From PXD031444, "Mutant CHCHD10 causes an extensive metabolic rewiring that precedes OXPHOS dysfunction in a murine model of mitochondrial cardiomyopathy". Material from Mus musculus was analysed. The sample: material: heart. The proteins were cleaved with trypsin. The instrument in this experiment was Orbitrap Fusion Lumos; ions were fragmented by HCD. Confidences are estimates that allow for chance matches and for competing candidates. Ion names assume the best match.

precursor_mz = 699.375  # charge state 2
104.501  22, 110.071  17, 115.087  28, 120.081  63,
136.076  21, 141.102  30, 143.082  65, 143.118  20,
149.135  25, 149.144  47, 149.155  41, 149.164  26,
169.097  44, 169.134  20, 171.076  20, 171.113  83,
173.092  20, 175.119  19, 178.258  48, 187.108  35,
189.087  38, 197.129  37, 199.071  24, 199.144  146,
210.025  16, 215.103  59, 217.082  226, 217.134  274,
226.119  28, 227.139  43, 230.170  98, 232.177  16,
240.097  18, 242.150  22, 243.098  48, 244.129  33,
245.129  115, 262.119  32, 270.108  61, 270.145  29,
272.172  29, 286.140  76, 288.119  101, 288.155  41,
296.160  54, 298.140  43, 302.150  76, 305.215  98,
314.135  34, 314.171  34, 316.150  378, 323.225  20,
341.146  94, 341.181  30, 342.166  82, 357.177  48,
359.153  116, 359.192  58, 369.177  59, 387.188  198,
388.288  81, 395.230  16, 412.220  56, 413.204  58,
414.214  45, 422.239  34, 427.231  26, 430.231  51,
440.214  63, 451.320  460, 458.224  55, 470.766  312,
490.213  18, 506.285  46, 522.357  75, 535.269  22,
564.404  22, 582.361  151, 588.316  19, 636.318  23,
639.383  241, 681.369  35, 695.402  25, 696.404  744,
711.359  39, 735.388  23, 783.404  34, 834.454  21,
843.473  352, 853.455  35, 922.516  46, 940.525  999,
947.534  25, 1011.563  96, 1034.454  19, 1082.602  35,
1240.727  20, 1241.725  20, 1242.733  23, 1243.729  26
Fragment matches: 115.09 = AA-CO internal; 120.08 = immonium F; 141.10 = AP-CO internal; 143.08 = AA internal; 143.12 = VA-CO internal; 169.10 = AP internal; 171.11 = VA internal; 187.11 = DV-CO internal; 189.09 = a2; 199.07 = b2-H2O; 215.10 = DV internal; 217.08 = b2; 217.13 = PF-CO internal; 242.15 = VAA internal; 245.13 = PF internal; 262.12 = FGG internal; 286.14 = DVA internal; 288.16 = a3; 298.14 = b3-H2O; 302.15 = PFG internal; 305.22 = whole tag; 316.15 = b3; 357.18 = DVAA internal; 359.19 = a4; 369.18 = b4-H2O; 387.19 = b4; 422.24 = y5^2; 430.23 = a5; 440.21 = b5-H2O; 451.32 = y1; 458.22 = b5; 470.77 = y6^2; 490.21 = PFGGM internal; 506.29 = y7^2; 582.36 = y2; 639.38 = y3; 696.40 = y4; 843.47 = y5; 940.53 = y6; 1011.56 = y7; 1082.60 = y8
Sequence: TDVAAPFGGMK(+304.21)
Probability: 99%
Alternative assignments: none found
Molecular formula: C56[13C]7H101N13[15N]2O18S
Monoisotopic mass: 1396.7345 Da
Share of listed intensity explained: 72%
Bond coverage: 9 of 10
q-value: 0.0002
From protein: Mitochondrial 10-formyltetrahydrofolate dehydrogenase (Aldh1l2, Q8K009)
Protein positions: 887-897
Residues whose order the peaks leave open: T1-D2